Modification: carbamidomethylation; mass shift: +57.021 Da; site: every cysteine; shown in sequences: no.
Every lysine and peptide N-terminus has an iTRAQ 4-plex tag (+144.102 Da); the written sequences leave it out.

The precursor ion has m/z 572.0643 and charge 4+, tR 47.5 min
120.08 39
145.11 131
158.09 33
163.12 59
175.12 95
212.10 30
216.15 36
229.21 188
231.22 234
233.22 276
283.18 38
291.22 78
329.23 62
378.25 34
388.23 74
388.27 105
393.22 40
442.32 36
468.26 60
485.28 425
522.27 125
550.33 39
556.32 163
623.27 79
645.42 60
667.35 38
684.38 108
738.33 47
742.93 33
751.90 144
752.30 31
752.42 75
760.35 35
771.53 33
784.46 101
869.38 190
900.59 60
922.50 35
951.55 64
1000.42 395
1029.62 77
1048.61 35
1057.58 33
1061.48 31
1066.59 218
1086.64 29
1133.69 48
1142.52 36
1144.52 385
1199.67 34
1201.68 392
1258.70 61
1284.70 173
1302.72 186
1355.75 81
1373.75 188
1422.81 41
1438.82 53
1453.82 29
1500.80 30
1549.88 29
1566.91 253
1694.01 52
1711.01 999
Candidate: ALIGKEEGDTAEVQAPGGVR
Confidence: very strong
Formula: C92[13C]6H165N27[15N]2O33 | Mass error: +0.6 ppm | Bonds covered: 16 of 19 | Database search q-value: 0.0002 | Observed mass: 2284.228 Da | Order taken from the database: G4-K5, G17-V19
Peak annotations: y5 (485.28), b9 (1201.68), b11 (1373.75), b10 (1302.72), b10-H2O (1284.70), y6 (556.32), b12++ (751.90), cleaved tag (145.11), y7 (684.38), y1 (175.12), b11-H2O (1355.75), b7 (1029.62), y4 (388.23), b2 (329.23), b6 (900.59), y5-NH3 (468.26), y7-NH3 (667.35), b1 (216.15), b3 (442.32), y1-NH3 (158.09), b5 (771.53), int. PGG (212.10), b8 (1086.64)
Likely co-fragmented peptide: MMTDEAFR, charge 2, m/z 572.77; its peaks: y3 (393.22), y4 (522.27), b4 (623.27), y7 (869.38)

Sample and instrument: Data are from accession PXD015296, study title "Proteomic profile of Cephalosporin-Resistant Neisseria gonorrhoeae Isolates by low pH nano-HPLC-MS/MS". The sample was prepared from Neisseria gonorrhoeae. The sample: material: cells; medium: GC agar; time: 20 h growth; extract: whole-cell lysate, tryptic peptides; itraq channels: reference strain ATCC 49226 (114) and three cephalosporin-resistant clinical isolates (115, 116, 117). The protease here was trypsin. Mass spectrometer used: Q Exactive.